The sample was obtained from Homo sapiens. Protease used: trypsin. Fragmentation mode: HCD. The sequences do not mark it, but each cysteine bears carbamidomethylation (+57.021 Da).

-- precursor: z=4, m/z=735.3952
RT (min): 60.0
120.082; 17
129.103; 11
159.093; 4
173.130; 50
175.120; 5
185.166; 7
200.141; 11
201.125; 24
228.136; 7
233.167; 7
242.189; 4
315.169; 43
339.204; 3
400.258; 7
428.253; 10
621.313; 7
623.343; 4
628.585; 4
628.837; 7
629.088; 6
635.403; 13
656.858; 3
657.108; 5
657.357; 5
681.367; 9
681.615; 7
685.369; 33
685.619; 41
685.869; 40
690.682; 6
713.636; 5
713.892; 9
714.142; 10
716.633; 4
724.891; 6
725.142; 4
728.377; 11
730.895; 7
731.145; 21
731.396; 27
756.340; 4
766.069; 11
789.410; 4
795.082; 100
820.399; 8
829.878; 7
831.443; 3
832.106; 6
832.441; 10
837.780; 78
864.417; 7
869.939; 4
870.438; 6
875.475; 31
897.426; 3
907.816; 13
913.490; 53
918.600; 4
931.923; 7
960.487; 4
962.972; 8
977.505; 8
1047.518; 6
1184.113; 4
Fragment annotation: 795.082 = y20+++; 837.780 = y21+++; 913.490 = y23+++; 173.130 = a2; 315.169 = b3; 685.619 = y23++++ isotope; 685.869 = y23++++ 2nd isotope; 685.369 = y23++++; 875.475 = y22+++; 731.396 = precursor-NH3++++ isotope; 201.125 = b2; 731.145 = precursor-NH3++++; 120.082 = immonium F; 766.069 = y19+++; 200.141 = internal LN-CO; 728.377 = y18+++; 714.142 = y24++++ 2nd isotope; 428.253 = b4; 713.892 = y24++++ isotope; 820.399 = y14-NH3++; 962.972 = y16-NH3++; 400.258 = a4; 621.313 = y6; 228.136 = internal LN; 730.895 = precursor-H2O++++; 690.682 = y17+++; 870.438 = y15-NH3++ isotope; 713.636 = y24++++; 175.120 = y1; 657.357 = y22++++ 2nd isotope; 657.108 = y22++++ isotope; 159.093 = immonium W; 242.189 = internal LK; 869.939 = y15-NH3++; 897.426 = y8; 656.858 = y22++++
Call: SLNLKSLLQWVTSRQMRFEGGFQGR - 0.90
Mods: none
Molecular formula: C130H208N40O36S
Monoisotopic mass: 2937.5396 Da
Precursor error: +4.1 ppm
Share of listed intensity explained: 80%
Observed mass: 2937.552 Da
Order taken from the database: Q9-R17, F18-E19, G20-G24